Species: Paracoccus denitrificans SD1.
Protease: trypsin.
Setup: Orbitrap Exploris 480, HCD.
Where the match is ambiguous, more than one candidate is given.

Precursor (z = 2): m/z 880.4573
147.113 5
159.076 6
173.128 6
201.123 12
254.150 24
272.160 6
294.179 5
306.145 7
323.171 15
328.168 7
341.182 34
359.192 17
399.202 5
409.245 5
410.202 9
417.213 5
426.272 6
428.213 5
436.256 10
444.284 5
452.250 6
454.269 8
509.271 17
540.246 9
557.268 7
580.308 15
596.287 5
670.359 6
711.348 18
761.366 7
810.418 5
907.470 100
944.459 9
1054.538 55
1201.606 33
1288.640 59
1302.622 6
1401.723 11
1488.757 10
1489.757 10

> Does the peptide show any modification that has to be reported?
The answer is no.

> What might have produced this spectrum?
GTLSLSFFPVMAGSAFK
Probability: 0.99

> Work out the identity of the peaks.
147.113 → y1
294.179 → y2
452.250 → y4
509.271 → y5
580.308 → y6
711.348 → y7
810.418 → y8
907.470 → y9
1054.538 → y10
1201.606 → y11
1288.640 → y12
1401.723 → y13
1488.757 → y14
159.076 → b2
272.160 → b3
359.192 → b4
254.150 → b3-18
341.182 → b4-18
454.269 → b5-18
173.128 → LS-28 internal
201.123 → LS internal
306.145 → SAF internal
328.168 → PVM internal
399.202 → PVMA internal
1489.757 → y14 iso1